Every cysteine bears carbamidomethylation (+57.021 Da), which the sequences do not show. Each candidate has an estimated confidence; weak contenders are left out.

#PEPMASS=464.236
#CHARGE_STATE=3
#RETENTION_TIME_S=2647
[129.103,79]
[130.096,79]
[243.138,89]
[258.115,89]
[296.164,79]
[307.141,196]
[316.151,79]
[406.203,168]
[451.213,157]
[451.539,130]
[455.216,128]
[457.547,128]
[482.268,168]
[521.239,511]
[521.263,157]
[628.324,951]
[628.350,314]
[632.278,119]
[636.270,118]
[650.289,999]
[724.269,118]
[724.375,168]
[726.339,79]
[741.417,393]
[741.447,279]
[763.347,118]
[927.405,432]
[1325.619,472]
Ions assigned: {"129.103": "y1-18", "307.141": "y2", "482.268": "b4-17", "521.239": "y4", "628.324": "b5", "632.278": "y5-18", "650.289": "y5", "724.375": "b6-17", "741.417": "b6"}
Interpretation: KIEQELEDVCK
Confidence: strong
Modifications: only the fixed ones; Molecular formula: C58H99N15O22S; Theoretical neutral mass: 1389.6810 Da; Cleavages seen: 4 of 10; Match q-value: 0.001; Organism: Fasciola hepatica; Residues whose order the peaks leave open: K1-E5, D8-V9, C10-K11

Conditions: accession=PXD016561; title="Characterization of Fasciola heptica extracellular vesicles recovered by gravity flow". The sample analysed here came from Fasciola hepatica. enzyme=trypsin.